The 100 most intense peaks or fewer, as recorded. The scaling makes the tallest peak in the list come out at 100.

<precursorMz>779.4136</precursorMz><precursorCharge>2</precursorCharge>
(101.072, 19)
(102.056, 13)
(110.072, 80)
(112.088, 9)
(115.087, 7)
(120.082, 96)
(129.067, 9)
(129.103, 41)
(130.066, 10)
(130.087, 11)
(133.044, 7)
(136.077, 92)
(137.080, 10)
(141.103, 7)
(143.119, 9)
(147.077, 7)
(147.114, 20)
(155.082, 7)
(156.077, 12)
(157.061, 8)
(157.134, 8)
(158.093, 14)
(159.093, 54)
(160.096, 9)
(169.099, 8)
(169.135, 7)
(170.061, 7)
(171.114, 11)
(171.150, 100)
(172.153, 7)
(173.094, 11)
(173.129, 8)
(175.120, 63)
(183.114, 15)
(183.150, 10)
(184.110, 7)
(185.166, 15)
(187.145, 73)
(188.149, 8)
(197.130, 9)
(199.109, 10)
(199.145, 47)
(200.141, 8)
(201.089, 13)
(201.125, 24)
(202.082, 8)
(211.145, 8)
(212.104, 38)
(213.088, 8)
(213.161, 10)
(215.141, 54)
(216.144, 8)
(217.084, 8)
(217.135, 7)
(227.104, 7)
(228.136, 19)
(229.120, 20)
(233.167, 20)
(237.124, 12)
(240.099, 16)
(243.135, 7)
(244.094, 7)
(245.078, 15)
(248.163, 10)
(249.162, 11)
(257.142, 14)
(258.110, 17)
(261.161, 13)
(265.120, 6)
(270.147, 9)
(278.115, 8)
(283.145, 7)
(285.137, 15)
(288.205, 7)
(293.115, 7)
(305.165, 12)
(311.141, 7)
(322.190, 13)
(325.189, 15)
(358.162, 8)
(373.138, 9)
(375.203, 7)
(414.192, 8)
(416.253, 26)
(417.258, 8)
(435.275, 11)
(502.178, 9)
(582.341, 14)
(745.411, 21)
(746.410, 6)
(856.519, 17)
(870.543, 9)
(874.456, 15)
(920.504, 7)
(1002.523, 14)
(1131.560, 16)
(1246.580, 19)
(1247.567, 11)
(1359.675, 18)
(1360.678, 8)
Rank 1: VVLDEQEYFLFR - high
Error: +16.1 ppm | Matched intensity: 38% | Bonds covered: 10 of 11 | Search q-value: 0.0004
Annotation: 101.072 [Imm-Q]; 102.056 [Imm-E]; 112.088 [Imm-R-17]; 120.082 [Imm-F]; 136.077 [Imm-Y]; 137.080 [Imm-Y M+1]; 158.093 [y1-17]; 171.150 [a2]; 172.153 [a2 M+1]; 175.120 [y1]; 199.145 [b2]; 305.165 [y2-17]; 322.190 [y2]; 358.162 [int LDE]; 373.138 [int DEQ]; 435.275 [y3]; 502.178 [int DEQE]; 582.341 [y4]; 745.411 [y5]; 746.410 [y5 M+1]; 874.456 [y6]; 1002.523 [y7]; 1131.560 [y8]; 1246.580 [y9]; 1359.675 [y10]; 1360.678 [y10 M+1]

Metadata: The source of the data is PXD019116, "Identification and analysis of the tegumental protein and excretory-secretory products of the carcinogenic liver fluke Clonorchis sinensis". The study's record names Rattus norvegicus and Clonorchis sinensis. Sample conditions: time: adult stage. The digesting enzyme was trypsin. Instrument for these spectra: LTQ Orbitrap Elite.